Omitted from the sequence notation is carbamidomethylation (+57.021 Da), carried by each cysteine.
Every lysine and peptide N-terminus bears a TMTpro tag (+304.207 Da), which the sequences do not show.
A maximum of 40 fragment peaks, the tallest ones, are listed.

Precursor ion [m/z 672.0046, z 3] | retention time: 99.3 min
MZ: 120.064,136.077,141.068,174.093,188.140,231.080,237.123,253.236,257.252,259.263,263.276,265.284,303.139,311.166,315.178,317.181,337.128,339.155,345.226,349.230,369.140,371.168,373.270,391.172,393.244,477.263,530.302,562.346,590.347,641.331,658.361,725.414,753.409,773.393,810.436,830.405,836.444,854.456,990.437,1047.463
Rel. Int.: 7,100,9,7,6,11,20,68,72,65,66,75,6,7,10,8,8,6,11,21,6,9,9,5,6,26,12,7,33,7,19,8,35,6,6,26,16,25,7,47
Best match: GDLYTLGCGDQGQLGR [99%]
Chemical formula: C78[13C]7H137N23[15N]2O29S; Theoretical neutral mass: 2012.9910 Da; Precursor error: +0.5 ppm; Intensity explained: 43%; Protein: Regulator of chromosome condensation (Rcc1, A0A9J7JUE9); Cleavage: one end was not made by the enzyme
Labelled peaks: 136.077: immonium Y; 345.226: y3; 477.263: b2; 530.302: y5; 562.346: a3; 590.347: b3; 641.331: y6-NH3; 658.361: y6; 725.414: a4; 753.409: b4; 773.393: y7; 830.405: y8; 836.444: b5-H2O; 854.456: b5; 990.437: y9; 1047.463: y10

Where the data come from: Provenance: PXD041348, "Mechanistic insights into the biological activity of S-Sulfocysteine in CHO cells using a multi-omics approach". Species of origin: Cricetulus griseus. Sample details: run type: fraction series; strain: CHO-K1 GS; material: cells; extract: tryptic peptides, high pH reversed-phase fraction; fraction: fraction 2. Digestion: trypsin. Data were collected on timsTOF Pro.